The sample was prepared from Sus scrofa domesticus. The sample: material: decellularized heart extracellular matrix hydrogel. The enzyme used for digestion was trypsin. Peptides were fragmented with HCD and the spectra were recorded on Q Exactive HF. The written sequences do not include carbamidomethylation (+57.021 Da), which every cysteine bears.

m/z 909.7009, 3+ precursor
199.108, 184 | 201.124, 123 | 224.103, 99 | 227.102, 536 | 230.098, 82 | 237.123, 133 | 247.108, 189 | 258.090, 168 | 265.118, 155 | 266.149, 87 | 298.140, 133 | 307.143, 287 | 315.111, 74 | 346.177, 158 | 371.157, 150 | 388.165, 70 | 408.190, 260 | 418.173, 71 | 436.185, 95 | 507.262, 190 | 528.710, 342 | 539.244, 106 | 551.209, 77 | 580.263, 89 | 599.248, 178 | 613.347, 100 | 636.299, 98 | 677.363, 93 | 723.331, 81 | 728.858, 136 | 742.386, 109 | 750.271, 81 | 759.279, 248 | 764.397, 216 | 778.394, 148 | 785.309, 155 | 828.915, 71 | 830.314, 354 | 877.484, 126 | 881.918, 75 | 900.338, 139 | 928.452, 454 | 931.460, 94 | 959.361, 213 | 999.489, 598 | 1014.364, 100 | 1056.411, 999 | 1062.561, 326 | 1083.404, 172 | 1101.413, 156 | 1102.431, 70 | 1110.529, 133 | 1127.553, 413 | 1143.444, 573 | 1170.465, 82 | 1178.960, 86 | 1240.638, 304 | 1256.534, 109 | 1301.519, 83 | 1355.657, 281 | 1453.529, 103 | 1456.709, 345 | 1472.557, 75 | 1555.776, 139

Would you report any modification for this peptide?
Modifications to report: none.

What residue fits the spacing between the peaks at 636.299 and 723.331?
The gap comes to 87.032. The residue that fits is serine (S), residue mass 87.032.

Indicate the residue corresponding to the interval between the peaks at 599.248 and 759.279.
The residue mass of cysteine (C) with carbamidomethylation is 160.031, which matches the gap of 160.031.

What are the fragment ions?
ion	m/z
b3-H2O	224.103
int PPA	266.149
int PEA	298.140
y2	307.143
b4	371.157
y3-H2O	418.173
y3	436.185
y8(2+)	528.710
int PPASGE	539.244
y4	599.248
b7	636.299
b8	723.331
int PEACYE	750.271
y5	759.279
y6	830.314
y7	959.361
y8	1056.411
y9	1143.444
y21-NH3(2+)	1170.465
y10	1256.534

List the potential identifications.
GSPEPPASGEMDDNSLSPEACYECK
Posterior probability: 0.99

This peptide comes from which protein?
Fibrillin-1 (FBN1, Q9TV36), residues 2695 to 2719 (other genes whose proteins hold it: 8).

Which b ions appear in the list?
b4, b7 and b8.